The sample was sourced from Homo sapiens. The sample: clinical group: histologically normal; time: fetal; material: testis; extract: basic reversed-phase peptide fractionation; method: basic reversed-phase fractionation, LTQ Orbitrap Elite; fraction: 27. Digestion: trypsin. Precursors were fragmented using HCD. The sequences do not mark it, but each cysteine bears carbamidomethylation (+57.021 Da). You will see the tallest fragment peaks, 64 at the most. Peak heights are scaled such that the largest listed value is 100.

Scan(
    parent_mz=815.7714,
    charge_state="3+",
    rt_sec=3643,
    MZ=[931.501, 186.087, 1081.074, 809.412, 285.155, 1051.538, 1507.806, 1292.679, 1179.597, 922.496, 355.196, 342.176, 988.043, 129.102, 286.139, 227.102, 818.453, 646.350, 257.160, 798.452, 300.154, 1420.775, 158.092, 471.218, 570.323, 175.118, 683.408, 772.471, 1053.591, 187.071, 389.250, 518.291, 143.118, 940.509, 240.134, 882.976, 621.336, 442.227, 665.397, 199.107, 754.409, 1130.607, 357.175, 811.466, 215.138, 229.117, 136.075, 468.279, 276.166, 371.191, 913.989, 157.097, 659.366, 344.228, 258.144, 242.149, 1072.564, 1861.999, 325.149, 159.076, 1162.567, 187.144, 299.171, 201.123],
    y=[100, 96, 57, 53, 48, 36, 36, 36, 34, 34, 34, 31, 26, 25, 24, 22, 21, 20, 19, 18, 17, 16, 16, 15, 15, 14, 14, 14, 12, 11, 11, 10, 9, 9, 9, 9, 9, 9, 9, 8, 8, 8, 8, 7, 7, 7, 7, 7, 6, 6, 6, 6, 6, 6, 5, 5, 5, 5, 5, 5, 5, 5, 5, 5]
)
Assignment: (carb)-AAVGELPEKSKLQEIYQELTR
How sure: 99%
Modifications: carbamylation on the N-terminus
Molecular formula: C107H177N29O36
Explained intensity: 90%
Backbone bonds with an ion: 19 of 20
Peak assignments: 129.102: internal VG-CO | 136.075: imm(Y) | 157.097: internal VG | 158.092: a2 | 159.076: internal GE-CO | 175.118: y1 | 186.087: b2 | 187.071: internal GE | 187.144: internal LT-CO | 199.107: internal PE-CO | 215.138: internal LT | 227.102: internal PE | 240.134: internal EK-H2O | 242.149: internal LQ | 257.160: a3 | 258.144: internal EK | 276.166: y2 | 285.155: b3 | 286.139: internal VGE | 300.154: internal GEL | 342.176: b4 | 344.228: internal KSK | 355.196: internal PEK | 357.175: internal AVGE | 371.191: internal LQE | 389.250: y3 | 442.227: internal PEKS | 468.279: internal LPEK | 471.218: b5 | 518.291: y4 | 570.323: internal PEKSK | 646.350: y5 | 683.408: internal PEKSKL | 754.409: y12++ | 809.412: y6 | 818.453: y13++ | 882.976: y14++ | 922.496: y7 | 931.501: y15++ | 988.043: y16++ | 1051.538: y8 | 1072.564: y18-NH3++ | 1081.074: y18++ | 1130.607: y19++ | 1162.567: y9-NH3 | 1179.597: y9 | 1292.679: y10 | 1420.775: y11 | 1507.806: y12 | 1861.999: y15